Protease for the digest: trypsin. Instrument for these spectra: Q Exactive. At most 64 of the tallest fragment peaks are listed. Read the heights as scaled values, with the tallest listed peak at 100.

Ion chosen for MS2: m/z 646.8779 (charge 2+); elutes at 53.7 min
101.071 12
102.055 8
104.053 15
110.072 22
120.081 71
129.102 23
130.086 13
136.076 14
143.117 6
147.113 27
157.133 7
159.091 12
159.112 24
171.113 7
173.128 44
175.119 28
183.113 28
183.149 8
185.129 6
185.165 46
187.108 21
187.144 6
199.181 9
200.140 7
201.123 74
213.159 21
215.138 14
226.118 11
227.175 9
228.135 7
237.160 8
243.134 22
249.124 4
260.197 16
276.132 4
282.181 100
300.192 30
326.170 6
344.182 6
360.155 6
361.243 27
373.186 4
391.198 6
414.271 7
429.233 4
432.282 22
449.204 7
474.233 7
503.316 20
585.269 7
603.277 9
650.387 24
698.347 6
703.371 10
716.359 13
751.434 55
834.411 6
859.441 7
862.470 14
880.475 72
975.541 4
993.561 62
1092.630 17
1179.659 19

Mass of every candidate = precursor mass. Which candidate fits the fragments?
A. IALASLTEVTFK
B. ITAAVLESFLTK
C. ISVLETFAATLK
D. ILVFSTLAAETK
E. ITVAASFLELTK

C. Matched b and y ions: 3 for A, 4 for B, 13 for C, 3 for D and 4 for E.

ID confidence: very strong
Fragment matches:
102.055 immonium E
120.081 immonium F
129.102 y1-H2O
130.086 y1-NH3
147.113 y1
159.112 internal SV-CO
173.128 a2
183.113 b2-H2O
185.165 internal VL-CO
187.108 internal SV
187.144 internal TL-CO
201.123 b2
213.159 internal VL
215.138 internal TL
243.134 internal LE
249.124 internal TF
260.197 y2
282.181 b3-H2O
300.192 b3
326.170 internal LET-H2O
344.182 internal LET
361.243 y3
391.198 internal TFAA
414.271 y4-H2O
429.233 internal SVLE
432.282 y4
449.204 internal ETFA
503.316 y5
650.387 y6
751.434 y7
862.470 y8-H2O
880.475 y8
993.561 y9
1092.630 y10
1179.659 y11